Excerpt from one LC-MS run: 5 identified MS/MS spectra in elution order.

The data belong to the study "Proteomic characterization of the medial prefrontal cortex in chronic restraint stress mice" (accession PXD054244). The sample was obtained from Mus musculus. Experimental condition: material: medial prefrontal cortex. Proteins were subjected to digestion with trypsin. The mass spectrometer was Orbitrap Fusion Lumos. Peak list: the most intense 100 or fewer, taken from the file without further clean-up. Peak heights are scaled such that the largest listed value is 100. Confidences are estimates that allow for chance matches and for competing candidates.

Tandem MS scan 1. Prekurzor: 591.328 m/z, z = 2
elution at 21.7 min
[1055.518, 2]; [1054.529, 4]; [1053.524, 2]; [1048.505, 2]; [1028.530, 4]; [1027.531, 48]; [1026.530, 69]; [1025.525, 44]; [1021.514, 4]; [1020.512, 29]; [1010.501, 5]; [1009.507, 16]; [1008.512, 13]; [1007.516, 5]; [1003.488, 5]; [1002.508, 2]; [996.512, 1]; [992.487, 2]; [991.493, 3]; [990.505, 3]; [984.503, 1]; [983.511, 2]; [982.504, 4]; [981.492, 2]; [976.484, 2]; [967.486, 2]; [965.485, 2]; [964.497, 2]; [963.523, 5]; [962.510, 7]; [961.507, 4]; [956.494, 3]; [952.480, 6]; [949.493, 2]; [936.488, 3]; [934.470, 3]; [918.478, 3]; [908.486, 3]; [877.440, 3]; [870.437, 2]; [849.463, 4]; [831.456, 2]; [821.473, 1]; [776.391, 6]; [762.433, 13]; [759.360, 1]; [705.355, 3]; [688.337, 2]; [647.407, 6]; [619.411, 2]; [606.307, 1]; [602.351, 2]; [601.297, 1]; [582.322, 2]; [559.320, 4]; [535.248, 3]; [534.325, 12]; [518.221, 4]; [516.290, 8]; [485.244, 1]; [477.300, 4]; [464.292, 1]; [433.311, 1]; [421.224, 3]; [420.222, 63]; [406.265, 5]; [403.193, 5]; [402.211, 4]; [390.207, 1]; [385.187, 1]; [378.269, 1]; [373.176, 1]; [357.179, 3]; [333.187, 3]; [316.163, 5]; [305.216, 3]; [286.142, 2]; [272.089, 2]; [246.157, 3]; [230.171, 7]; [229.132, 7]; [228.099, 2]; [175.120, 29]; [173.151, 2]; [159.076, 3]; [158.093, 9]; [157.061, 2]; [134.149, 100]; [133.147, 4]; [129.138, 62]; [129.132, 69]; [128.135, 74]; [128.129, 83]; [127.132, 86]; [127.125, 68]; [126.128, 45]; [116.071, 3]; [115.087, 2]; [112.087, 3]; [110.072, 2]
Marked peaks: imm(R-NH3) 112.087, reporter 126.128, reporter 127.125, reporter 127.132, reporter 128.129, reporter 128.135, reporter 129.132, reporter 129.138, reporter 133.147, reporter 134.149, y1-NH3 158.093, y1 175.120, y2-NH3 229.132, y2 246.157, internal GLD 286.142, tag ion 305.216, y3-NH3 316.163, y3 333.187, internal AGLD 357.179, a1 378.269, y4-H2O 402.211, y4-NH3 403.193, b1 406.265, y4 420.222, y4 iso1 421.224, b2 477.300, y5-NH3 518.221, b3 534.325, y5 535.248, precursor-H2O^2 582.322, a4 619.411, b4 647.407, y7-NH3 688.337, y7 705.355, y8-NH3 759.360, b5 762.433, y8 776.391, a6 821.473, b6-H2O 831.456, b6 849.463, b7-H2O 918.478, b7 936.488
Proposed peptides: {"(+304.21)-TAGLDSSAR": "99%"}
Mods: a TMTpro tag on the N-terminus
Chemical formula: C42[13C]7H85N13[15N]2O18
Species: Mus musculus

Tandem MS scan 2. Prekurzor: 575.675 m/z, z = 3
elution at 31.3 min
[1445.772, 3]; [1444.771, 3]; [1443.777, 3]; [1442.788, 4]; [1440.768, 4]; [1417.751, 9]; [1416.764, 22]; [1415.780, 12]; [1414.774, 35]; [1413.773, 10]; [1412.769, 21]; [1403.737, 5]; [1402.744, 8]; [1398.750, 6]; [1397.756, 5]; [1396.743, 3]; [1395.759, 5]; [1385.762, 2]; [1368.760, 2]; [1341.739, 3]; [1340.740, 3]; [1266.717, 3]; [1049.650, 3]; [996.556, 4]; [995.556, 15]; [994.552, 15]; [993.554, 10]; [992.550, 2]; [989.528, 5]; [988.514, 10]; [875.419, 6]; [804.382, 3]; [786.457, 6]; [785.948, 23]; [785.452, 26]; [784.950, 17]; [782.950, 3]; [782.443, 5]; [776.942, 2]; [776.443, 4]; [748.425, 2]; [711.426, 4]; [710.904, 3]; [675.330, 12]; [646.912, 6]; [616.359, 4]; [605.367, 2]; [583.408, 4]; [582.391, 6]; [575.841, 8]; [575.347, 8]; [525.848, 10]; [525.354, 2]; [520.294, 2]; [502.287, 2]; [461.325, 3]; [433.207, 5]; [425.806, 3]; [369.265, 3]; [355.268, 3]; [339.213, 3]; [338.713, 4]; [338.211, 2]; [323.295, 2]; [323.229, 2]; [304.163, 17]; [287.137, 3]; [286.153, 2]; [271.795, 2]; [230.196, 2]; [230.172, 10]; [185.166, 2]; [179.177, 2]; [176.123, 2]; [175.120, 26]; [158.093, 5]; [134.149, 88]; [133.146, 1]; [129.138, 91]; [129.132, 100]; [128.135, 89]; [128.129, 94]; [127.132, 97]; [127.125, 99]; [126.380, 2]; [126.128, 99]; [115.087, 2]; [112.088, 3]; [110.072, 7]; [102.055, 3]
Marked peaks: imm(E) 102.055, imm(R-NH3) 112.088, reporter 126.128, reporter 127.125, reporter 127.132, reporter 128.129, reporter 128.135, reporter 129.132, reporter 129.138, reporter 133.146, reporter 134.149, y1-NH3 158.093, y1 175.120, y1 iso1 176.123, y2-H2O 286.153, y2-NH3 287.137, y2 304.163, b1^2 369.265, b2^2 425.806, y3 433.207, b3^2 461.325, b4^2 525.848, b5^2 582.391, b6^2 646.912, y5 675.330, b7^2 711.426, y6 804.382, y7 875.419, y8 988.514
Proposed peptides: {"(+304.21)-K(+304.21)IAELEEER": "99%"}
Mods: a TMTpro tag on the N-terminus and a TMTpro tag on K1
Chemical formula: C63[13C]14H131N15[15N]4O24
Species: Mus musculus

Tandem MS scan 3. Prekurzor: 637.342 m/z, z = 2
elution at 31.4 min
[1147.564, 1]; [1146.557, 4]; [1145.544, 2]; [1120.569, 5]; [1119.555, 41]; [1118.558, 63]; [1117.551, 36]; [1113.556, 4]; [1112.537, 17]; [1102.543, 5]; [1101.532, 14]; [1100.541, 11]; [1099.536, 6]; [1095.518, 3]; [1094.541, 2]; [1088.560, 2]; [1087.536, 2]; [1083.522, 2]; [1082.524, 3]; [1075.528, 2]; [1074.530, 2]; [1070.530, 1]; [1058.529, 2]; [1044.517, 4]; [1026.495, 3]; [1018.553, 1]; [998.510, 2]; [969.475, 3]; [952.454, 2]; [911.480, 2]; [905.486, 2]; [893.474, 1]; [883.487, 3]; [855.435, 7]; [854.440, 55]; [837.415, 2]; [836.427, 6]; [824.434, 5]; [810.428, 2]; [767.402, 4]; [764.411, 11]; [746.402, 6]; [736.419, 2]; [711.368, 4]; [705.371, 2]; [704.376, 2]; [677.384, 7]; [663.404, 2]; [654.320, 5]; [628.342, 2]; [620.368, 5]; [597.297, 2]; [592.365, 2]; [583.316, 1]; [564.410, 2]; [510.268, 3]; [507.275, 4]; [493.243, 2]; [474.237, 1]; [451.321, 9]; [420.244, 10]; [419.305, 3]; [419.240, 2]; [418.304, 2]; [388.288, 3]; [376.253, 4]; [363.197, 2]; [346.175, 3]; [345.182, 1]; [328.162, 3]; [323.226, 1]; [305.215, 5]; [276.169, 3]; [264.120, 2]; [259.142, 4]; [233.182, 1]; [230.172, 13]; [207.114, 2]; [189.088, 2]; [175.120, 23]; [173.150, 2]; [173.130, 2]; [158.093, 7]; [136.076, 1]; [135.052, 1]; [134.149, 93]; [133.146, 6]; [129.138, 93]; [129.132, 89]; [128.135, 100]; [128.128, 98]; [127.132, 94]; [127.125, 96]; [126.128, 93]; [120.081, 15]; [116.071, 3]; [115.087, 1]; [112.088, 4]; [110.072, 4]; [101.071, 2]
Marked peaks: imm(R-NH3) 112.088, imm(F) 120.081, reporter 126.128, reporter 127.125, reporter 127.132, reporter 128.128, reporter 128.135, reporter 129.132, reporter 129.138, reporter 133.146, reporter 134.149, y1-NH3 158.093, y1 175.120, y2-NH3 259.142, y2 276.169, tag ion 305.215, y3-H2O 345.182, y3-NH3 346.175, y3 363.197, b1 420.244, y4-NH3 493.243, b2 507.275, y4 510.268, a3 592.365, y5 597.297, b3 620.368, precursor-H2O^2 628.342, y6 654.320, b4 677.384, a5 736.419, b5-H2O 746.402, b5 764.411, y7 767.402, y8-H2O 836.427, y8-NH3 837.415, y8 854.440, a6 883.487, b6-H2O 893.474, b6 911.480, b7 998.510
Proposed peptides: {"(+304.21)-DSLGSFSTR": "99%"}
Mods: a TMTpro tag on the N-terminus
Chemical formula: C48[13C]7H89N13[15N]2O19
Species: Mus musculus

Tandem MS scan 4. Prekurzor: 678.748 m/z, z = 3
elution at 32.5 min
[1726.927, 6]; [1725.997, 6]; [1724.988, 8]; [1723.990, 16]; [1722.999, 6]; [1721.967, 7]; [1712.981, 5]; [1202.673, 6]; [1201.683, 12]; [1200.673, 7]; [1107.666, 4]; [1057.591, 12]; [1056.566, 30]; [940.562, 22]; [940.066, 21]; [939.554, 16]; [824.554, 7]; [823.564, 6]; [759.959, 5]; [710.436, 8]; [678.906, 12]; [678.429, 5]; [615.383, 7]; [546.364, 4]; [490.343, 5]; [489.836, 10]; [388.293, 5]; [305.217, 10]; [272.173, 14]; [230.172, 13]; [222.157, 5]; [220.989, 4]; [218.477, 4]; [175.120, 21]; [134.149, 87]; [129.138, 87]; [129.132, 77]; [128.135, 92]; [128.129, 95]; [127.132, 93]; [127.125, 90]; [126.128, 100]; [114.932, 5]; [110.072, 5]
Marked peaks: reporter 126.128, reporter 127.125, reporter 127.132, reporter 128.129, reporter 128.135, reporter 129.132, reporter 129.138, reporter 134.149, y1 175.120, tag ion 305.217, b4^2 489.836, b3 546.364, y5 615.383, b9^2 710.436, b10^2 759.959, y10 1056.566
Proposed peptides: {"(+304.21)-GLAK(+304.21)PGASEVVLER": "90%"}
Mods: a TMTpro tag on the N-terminus and a TMTpro tag on K4
Chemical formula: C78[13C]14H158N20[15N]4O26
Species: Mus musculus

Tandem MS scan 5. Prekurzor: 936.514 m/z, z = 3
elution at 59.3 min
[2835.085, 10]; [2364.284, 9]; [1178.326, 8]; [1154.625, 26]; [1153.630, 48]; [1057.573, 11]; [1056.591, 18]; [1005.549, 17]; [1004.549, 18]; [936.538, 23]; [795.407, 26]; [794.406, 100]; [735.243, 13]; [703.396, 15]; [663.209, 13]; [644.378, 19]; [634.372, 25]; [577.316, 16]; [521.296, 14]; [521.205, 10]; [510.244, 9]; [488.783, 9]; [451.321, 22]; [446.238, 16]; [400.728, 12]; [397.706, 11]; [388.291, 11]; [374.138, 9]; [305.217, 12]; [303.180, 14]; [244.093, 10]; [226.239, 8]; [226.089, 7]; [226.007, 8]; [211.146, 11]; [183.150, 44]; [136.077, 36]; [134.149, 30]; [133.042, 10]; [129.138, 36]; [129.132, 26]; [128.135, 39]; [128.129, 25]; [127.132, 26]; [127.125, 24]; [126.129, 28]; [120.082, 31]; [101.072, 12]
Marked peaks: imm(Q) 101.072, imm(F) 120.082, reporter 126.129, reporter 127.125, reporter 127.132, reporter 128.129, reporter 128.135, reporter 129.132, reporter 129.138, reporter 134.149, imm(Y) 136.077, internal PI-CO 183.150, internal PI 211.146, y2 303.180, tag ion 305.217, b2 521.296, y10^2 577.316, b3 634.372, y5 644.378, b4 794.406, b4 iso1 795.407, b6 1004.549, b6 iso1 1005.549, y9 1056.591, y10 1153.630, y10 iso1 1154.625
Proposed peptides: {"(+304.21)-TDLC(+57.02)PIYIFVQPPSLDVLEQR": "90%"}
Mods: a TMTpro tag on the N-terminus and carbamidomethylation on C4
Chemical formula: C122[13C]7H204N28[15N]2O37S
Species: Mus musculus